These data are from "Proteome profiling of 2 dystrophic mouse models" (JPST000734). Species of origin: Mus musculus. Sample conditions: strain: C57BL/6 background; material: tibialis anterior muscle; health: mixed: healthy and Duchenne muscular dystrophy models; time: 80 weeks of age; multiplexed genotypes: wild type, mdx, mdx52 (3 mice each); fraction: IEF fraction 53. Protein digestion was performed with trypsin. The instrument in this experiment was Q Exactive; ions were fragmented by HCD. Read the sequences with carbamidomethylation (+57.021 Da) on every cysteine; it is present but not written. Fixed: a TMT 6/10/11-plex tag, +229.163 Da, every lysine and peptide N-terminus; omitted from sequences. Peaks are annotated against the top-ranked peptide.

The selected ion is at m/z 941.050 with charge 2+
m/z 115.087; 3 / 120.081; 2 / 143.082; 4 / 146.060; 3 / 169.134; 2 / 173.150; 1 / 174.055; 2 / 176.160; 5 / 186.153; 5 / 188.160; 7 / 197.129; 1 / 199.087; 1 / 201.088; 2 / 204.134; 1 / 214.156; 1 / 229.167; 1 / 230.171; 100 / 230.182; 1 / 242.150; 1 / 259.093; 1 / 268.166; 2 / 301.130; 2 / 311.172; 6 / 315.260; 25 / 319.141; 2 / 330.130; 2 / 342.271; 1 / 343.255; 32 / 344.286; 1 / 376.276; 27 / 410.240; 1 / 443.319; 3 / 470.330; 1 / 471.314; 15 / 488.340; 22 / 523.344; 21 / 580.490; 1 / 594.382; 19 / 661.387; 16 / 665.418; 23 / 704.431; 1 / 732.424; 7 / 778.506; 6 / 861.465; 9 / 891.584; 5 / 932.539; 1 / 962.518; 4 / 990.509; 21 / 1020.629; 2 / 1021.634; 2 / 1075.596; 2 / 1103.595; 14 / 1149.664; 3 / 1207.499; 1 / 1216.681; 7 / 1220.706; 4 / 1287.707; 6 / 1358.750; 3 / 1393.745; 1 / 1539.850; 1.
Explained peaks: int. AA-CO = 115.09; immonium F = 120.08; int. AA = 143.08; int. AE = 201.09; tag ion = 230.17; int. EE = 259.09; a1 = 315.26; int. QW[Trp->Kynurenin] = 319.14; int. AEE = 330.13; b1 = 343.26; y1 = 376.28; a2 = 443.32; b2 = 471.31; y2 = 523.34; y3 = 594.38; b3 = 661.39; y4 = 665.42; a4 = 704.43; b4 = 732.42; y5 = 778.51; b5 = 861.47; y6 = 891.58; precursor-NH3++ = 932.54; a6 = 962.52; b6 = 990.51; y7 = 1020.63; y7 isotope = 1021.63; a7 = 1075.60; b7 = 1103.60; y8 = 1149.66; b8 = 1216.68; y9 = 1220.71; b9 = 1287.71; b10 = 1358.75; y10-NH3 = 1393.75
Suggested sequence: IQW[Trp->Kynurenin]AEELIAAFK (prob. 0.90)
Formula: C83[13C]8H143N17[15N]2O23 | Calculated mass: 1880.0813 Da | Share of listed intensity explained: 85% | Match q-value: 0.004 | Precursor neutral mass: 1880.085 Da